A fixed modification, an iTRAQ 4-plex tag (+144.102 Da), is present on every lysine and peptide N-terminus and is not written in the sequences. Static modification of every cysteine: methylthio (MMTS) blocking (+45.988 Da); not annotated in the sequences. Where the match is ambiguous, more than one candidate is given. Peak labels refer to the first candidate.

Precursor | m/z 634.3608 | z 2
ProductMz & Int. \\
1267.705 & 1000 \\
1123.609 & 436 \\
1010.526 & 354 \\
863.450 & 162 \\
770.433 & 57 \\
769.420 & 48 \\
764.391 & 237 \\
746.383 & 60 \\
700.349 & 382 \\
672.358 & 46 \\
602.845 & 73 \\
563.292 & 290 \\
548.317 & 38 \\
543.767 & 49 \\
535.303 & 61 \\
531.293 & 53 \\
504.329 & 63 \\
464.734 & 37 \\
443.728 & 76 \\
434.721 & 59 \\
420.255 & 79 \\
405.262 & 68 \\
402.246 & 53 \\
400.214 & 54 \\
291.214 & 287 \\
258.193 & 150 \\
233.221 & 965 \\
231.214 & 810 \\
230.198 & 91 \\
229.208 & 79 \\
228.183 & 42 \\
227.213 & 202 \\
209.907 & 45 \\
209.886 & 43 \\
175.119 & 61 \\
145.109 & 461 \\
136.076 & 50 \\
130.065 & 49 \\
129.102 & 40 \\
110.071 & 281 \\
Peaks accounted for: 1267.705 is parent, 145.109 is whole tag, 1010.526 is y7, 291.214 is y1, 764.391 is y5, 863.450 is y6, 258.193 is b1, 230.198 is a1, 420.255 is y2, 405.262 is b2, 504.329 is b3, 746.383 is y5-18, 402.246 is y2-18, 531.293 is y3-17, 548.317 is y3
Top candidate: IFVESQEK
Confidence in the match: confident, 99%
Modified residues: only the fixed ones; Precursor mass error: +0.6 ppm; Explained intensity: 42%; Bonds covered: 6 of 7; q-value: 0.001; Measured neutral mass: 1266.707 Da; Order taken from the database: E4-S5

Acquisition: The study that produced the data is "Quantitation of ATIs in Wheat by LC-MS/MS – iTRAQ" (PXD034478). The study's record names Triticum aestivum and Triticum turgidum subsp. durum. Amylase/trypsin inhibitors (ATIs) were silenced in common wheat (Bobwhite, by RNAi) and durum wheat (Svevo, by CRISPR-Cas9 editing), and controls and silenced lines were compared by several LC-MS/MS quantitation approaches. In this iTRAQ dataset each durum or common wheat repetition combined the control cultivar (two channels) and one silenced line (two channels) in a 4-plex, fractionated into 12 high-pH fractions. Recorded for this sample: material: wholemeal flour (grain); extract: total extractable protein (50% 1-propanol, Tris-HCl, DTT), tryptic peptides; itraq mix: control cultivar (114, 116) and ATI-silenced line (115, 117). Proteins were digested with trypsin. Data were collected on Q Exactive HF.